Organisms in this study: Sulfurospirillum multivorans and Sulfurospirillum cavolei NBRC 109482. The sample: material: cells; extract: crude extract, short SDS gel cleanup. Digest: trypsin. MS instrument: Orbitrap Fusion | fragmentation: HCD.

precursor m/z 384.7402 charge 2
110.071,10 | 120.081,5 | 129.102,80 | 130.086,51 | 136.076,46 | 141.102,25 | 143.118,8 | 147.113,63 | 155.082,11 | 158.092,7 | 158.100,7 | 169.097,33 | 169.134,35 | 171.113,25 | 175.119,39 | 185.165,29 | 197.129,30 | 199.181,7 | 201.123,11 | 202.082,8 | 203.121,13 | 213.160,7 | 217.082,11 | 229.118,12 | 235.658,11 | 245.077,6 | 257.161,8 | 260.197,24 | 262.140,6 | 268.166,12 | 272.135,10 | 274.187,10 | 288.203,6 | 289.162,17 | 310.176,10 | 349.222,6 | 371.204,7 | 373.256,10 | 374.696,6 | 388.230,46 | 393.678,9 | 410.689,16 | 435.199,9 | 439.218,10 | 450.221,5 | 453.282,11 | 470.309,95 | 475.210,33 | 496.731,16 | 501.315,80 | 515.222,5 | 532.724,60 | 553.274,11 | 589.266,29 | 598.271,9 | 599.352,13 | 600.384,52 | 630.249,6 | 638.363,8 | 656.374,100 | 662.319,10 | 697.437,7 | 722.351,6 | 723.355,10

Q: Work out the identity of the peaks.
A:
y1 +R 175.12
y3 +GG 289.16
y4 +V 388.23
y5 +I 501.32
y6 +V 600.38
y7 +P 697.44
y7^2+ 349.22
b2 +AP 169.10
b3 +V 268.17
y1-NH3 158.09
y3-NH3 272.14
y4-NH3 371.20
a2 141.10

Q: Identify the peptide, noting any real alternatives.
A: APVIVGGR
Est. probability: 99%

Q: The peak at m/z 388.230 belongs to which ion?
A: The annotation at m/z 388.230 is y4, which stands for the last 4 residues (VGGR), charge 1+.

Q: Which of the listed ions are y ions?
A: y1, y3, y4, y5, y6 and y7.

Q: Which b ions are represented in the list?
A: b2 and b3.

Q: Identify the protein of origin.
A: Pyruvate-ferredoxin/flavodoxin oxidoreductase (por, A0AA86AQI5, Sulfurospirillum multivorans), residues 354 to 361.